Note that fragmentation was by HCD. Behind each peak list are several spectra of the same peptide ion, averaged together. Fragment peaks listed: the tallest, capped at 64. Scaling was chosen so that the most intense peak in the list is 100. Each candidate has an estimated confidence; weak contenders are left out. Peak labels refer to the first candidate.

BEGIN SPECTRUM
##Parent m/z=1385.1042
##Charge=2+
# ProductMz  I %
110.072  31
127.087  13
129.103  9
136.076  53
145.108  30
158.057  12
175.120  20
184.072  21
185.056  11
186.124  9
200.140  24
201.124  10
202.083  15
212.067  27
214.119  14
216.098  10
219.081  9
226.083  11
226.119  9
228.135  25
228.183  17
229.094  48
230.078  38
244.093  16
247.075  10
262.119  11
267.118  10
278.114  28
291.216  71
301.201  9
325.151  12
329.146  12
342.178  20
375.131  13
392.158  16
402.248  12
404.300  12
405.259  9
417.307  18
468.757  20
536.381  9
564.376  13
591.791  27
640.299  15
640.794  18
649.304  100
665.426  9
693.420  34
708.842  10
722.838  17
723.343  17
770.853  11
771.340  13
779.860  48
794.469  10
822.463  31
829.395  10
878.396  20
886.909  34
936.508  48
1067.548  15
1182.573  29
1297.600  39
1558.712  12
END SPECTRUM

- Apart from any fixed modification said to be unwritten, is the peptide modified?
  Yes. Present: an iTRAQ 4-plex tag on the N-terminus and an iTRAQ 4-plex tag on K1.

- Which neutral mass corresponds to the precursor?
  Applying (m/z − 1.00728) × 2 yields 2768.194 Da.

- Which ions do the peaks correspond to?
  417.31 (b1+), 564.38 (b2+), 693.42 (b3+), 822.46 (b4+), 936.51 (b5+), 1067.55 (b6+), 1182.57 (b7+), 1297.60 (b8+), 1558.71 (b10+), 779.86 (b10++), 829.40 (b11++), 886.91 (b12++), 230.08 (y2-H2O+), 770.85 (b10-H2O++), 771.34 (b10-NH3++), 878.40 (b12-NH3++), 536.38 (a2+), 665.43 (a3+), 794.47 (a4+), 329.15 (int(NVD)), 342.18 (int(NNI)), 375.13 (int(ENM)), 392.16 (int(YNN)), 136.08 (imm(Y)), 145.11 (cleaved tag)

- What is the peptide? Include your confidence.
  [iTRAQ4plex]-K[iTRAQ4plex]FEENMDDFNVDMYNNINDN, 0.99

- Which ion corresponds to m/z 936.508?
  Peak at m/z 936.508, assigned b5+: the first 5 residues (KFEEN), charge 1+.

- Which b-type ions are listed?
  b1, b2, b3, b4, b5, b6, b7, b8, b10, b11 and b12.